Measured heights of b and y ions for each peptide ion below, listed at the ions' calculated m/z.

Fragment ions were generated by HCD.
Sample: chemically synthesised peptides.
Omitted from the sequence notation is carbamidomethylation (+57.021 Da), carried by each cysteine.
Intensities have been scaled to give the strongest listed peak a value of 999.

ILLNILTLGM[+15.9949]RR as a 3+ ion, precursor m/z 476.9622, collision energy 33
601.856 : 999 <y10++>;
658.398 : 434 <y11++>;
545.313 : 287 <y9++>;
227.175 : 267 <b2+>;
175.119 : 128 <y1+>;
431.750 : 74 <y7++>;
488.292 : 55 <y8++>;
454.302 : 38 <b4+>;
375.208 : 34 <y6++>

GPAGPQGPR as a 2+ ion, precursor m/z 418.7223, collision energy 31
611.326 : 999 <y6+>;
682.363 : 972 <y7+>;
155.081 : 642 <b2+>;
554.305 : 589 <y5+>;
329.193 : 214 <y3+>;
226.119 : 214 <b3+>;
390.212 : 204 <y8++>;
277.656 : 154 <y5++>;
283.140 : 122 <b4+>;
457.252 : 104 <y4+>;
306.167 : 74 <y6++>;
272.172 : 58 <y2+>;
175.119 : 36 <y1+>

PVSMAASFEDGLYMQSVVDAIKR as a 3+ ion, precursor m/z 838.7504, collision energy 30
887.531 : 999 <y8+>;
1159.561 : 911 <y21++>;
1015.589 : 874 <y9+>;
197.128 : 804 <b2+>;
701.430 : 694 <y6+>;
1146.630 : 641 <y10+>;
284.160 : 621 <b3+>;
1015.007 : 569 <y18++>;
1309.693 : 513 <y11+>;
1050.525 : 510 <y19++>;
979.488 : 446 <y17++>;
487.335 : 440 <y4+>;
175.119 : 422 <y1+>;
602.362 : 381 <y5+>;
800.499 : 342 <y7+>;
1205.551 : 324 <b12+>;
557.275 : 315 <b6+>;
655.350 : 283 <y11++>;
1092.467 : 264 <b11+>;
573.819 : 249 <y10++>;
486.238 : 248 <b5+>;
1116.045 : 245 <y20++>;
415.201 : 219 <b4+>;
935.972 : 197 <y16++>;
303.214 : 160 <y2+>;
862.438 : 156 <y15++>;
797.917 : 138 <y14++>;
1209.096 : 120 <y22++>;
644.307 : 118 <b7+>;
1479.799 : 117 <y13+>;
416.298 : 95 <y3+>;
791.376 : 91 <b8+>;
740.403 : 88 <y13++>;
508.298 : 76 <y9++>;
400.753 : 71 <y7++>;
1723.868 : 70 <y15+>

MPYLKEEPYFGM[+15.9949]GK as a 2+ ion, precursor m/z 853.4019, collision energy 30
392.164 : 999 <b3+>;
815.376 : 795 <y7+>;
787.882 : 787 <y13++>;
1201.556 : 597 <y10+>;
1073.461 : 579 <y9+>;
505.248 : 473 <b4+>;
891.428 : 471 <b7+>;
408.191 : 340 <y4+>;
408.191 : 340 <y7++>;
1314.640 : 247 <y11+>;
204.134 : 242 <y2+>;
739.355 : 235 <y12++>;
657.824 : 210 <y11++>;
944.418 : 200 <y8+>;
555.260 : 199 <y5+>;
762.385 : 193 <b6+>;
633.343 : 186 <b5+>;
1477.703 : 151 <y12+>;
1298.613 : 150 <b10+>;
229.101 : 140 <b2+>;
351.170 : 118 <y3+>;
1151.544 : 117 <b9+>;
601.282 : 95 <y10++>;
147.113 : 86 <y1+>;
718.323 : 29 <y6+>;
1502.669 : 28 <b12+>;
678.321 : 27 <b11++>;
780.349 : 23 <b13++>

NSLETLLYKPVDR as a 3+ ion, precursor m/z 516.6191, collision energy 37
486.267 : 999 <y4+>;
777.425 : 668 <y6+>;
890.509 : 390 <y7+>;
614.362 : 379 <y5+>;
175.119 : 332 <y1+>;
617.346 : 185 <y10++>;
552.824 : 172 <y9++>;
202.082 : 148 <b2+>;
445.758 : 120 <y7++>;
502.300 : 119 <y8++>;
1003.594 : 113 <y8+>;
389.214 : 89 <y3+>;
389.216 : 89 <y6++>;
1104.641 : 86 <y9+>;
243.637 : 56 <y4++>;
673.888 : 56 <y11++>;
307.685 : 52 <y5++>;
315.166 : 51 <b3+>;
290.146 : 35 <y2+>;
717.404 : 25 <y12++>;
1233.684 : 21 <y10+>

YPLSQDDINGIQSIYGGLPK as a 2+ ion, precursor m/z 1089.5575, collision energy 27
244.166 : 999 <y2+>;
634.356 : 488 <y6+>;
1246.679 : 446 <y12+>;
1008.026 : 423 <y19++>;
962.531 : 373 <y9+>;
471.293 : 350 <y5+>;
1132.636 : 286 <y11+>;
261.123 : 279 <b2+>;
834.472 : 232 <y8+>;
819.352 : 224 <b7+>;
1804.908 : 205 <y17+>;
1589.817 : 204 <y15+>;
704.325 : 199 <b6+>;
374.207 : 183 <b3+>;
932.436 : 177 <b8+>;
1359.763 : 164 <y13+>;
1216.584 : 149 <b11+>;
1474.790 : 146 <y14+>;
461.239 : 144 <b4+>;
589.298 : 131 <b5+>;
1046.479 : 119 <b9+>;
1917.992 : 115 <y18+>;
1934.949 : 109 <b18+>;
1717.875 : 96 <y16+>;
1544.759 : 96 <b14+>;
414.271 : 90 <y4+>;
747.440 : 83 <y7+>;
1344.643 : 80 <b12+>;
1075.615 : 78 <y10+>;
357.250 : 77 <y3+>;
902.957 : 73 <y17++>;
1103.500 : 67 <b10+>;
1431.675 : 46 <b13+>;
147.113 : 45 <y1+>;
959.499 : 37 <y18++>;
859.441 : 29 <y16++>;
1707.822 : 25 <b15+>;
1821.865 : 20 <b17+>

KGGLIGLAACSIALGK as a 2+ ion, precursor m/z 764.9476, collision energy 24
204.134 : 999 <y2+>;
1060.582 : 813 <y11+>;
469.313 : 632 <b5+>;
1325.761 : 480 <b14+>;
317.218 : 480 <y3+>;
890.476 : 419 <y9+>;
1212.677 : 384 <b13+>;
388.255 : 323 <y4+>;
639.419 : 322 <b7+>;
710.456 : 300 <b8+>;
606.842 : 293 <b13++>;
356.229 : 270 <b4+>;
819.439 : 248 <y8+>;
1400.793 : 245 <y15+>;
1173.666 : 230 <y12+>;
1003.560 : 228 <y10+>;
1141.640 : 211 <b12+>;
147.113 : 174 <y1+>;
700.900 : 109 <y15++>;
748.402 : 107 <y7+>;
1286.750 : 101 <y13+>;
186.124 : 91 <b2+>;
781.493 : 91 <b9+>;
526.335 : 81 <b6+>;
1382.782 : 71 <b15+>;
588.372 : 63 <y6+>

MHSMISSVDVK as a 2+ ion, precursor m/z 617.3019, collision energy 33
269.107 : 999 <b2+>;
965.497 : 444 <y9+>;
246.181 : 376 <y2+>;
551.782 : 236 <y10++>;
147.113 : 227 <y1+>;
356.139 : 189 <b3+>;
634.341 : 124 <y6+>;
878.465 : 114 <y8+>;
361.208 : 106 <y3+>;
600.263 : 96 <b5+>;
747.425 : 85 <y7+>;
988.423 : 84 <b9+>;
487.179 : 55 <b4+>;
547.309 : 51 <y5+>;
1102.556 : 28 <y10+>;
460.277 : 25 <y4+>;
687.295 : 19 <b6+>;
774.327 : 18 <b7+>;
873.396 : 11 <b8+>;
1087.491 : 10 <b10+>;
494.715 : 4 <b9++>;
387.667 : 4 <b7++>

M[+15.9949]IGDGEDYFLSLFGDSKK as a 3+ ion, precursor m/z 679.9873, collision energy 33
881.473 : 999 <y8+>;
681.357 : 659 <y6+>;
994.557 : 460 <y9+>;
534.288 : 378 <y5+>;
794.441 : 327 <y7+>;
889.418 : 250 <y16++>;
1141.625 : 226 <y10+>;
897.329 : 221 <b8+>;
734.266 : 216 <b7+>;
362.240 : 212 <y3+>;
261.127 : 148 <b2+>;
1044.398 : 108 <b9+>;
803.393 : 76 <y14++>;
1304.688 : 72 <y11+>;
710.361 : 64 <y12++>;
147.113 : 59 <y1+>;
275.208 : 58 <y2+>;
318.148 : 56 <b3+>;
1419.715 : 55 <y12+>;
441.240 : 54 <y8++>;
497.782 : 50 <y9++>;
477.267 : 49 <y4+>;
397.724 : 37 <y7++>;
571.316 : 36 <y10++>;
433.175 : 33 <b4+>;
860.907 : 32 <y15++>;
945.960 : 32 <y17++>;
652.848 : 32 <y11++>;
341.182 : 29 <y6++>;
774.883 : 16 <y13++>;
1244.514 : 9 <b11+>;
490.197 : 9 <b5+>;
1157.482 : 9 <b10+>

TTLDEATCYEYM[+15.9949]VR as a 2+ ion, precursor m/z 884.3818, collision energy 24
1137.470 : 999 <y8+>;
1036.423 : 725 <y7+>;
1208.507 : 562 <y9+>;
876.392 : 508 <y6+>;
713.329 : 342 <y5+>;
584.286 : 336 <y4+>;
431.214 : 260 <b4+>;
783.334 : 240 <y12++>;
203.103 : 237 <b2+>;
1452.577 : 207 <y11+>;
631.293 : 204 <b6+>;
1337.550 : 201 <y10+>;
421.223 : 193 <y3+>;
560.256 : 184 <b5+>;
274.187 : 135 <y2+>;
175.119 : 133 <y1+>;
732.341 : 106 <b7+>;
892.372 : 75 <b8+>;
1184.478 : 60 <b10+>;
833.858 : 44 <y13++>;
1565.661 : 43 <y12+>;
316.187 : 43 <b3+>;
1055.435 : 41 <b9+>;
726.792 : 36 <y11++>;
669.279 : 22 <y10++>;
569.239 : 22 <y8++>;
1494.576 : 17 <b12+>

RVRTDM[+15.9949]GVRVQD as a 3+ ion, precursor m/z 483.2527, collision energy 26
314.680 : 999 <b5++>;
820.398 : 325 <y7+>;
673.363 : 123 <y6+>;
593.827 : 79 <b10++>;
388.198 : 64 <b6++>;
134.045 : 64 <y1+>;
517.273 : 54 <y4+>;
206.643 : 33 <b3++>;
262.103 : 30 <y2+>;
466.243 : 27 <b8++>;
416.708 : 25 <b7++>;
257.166 : 19 <b4++>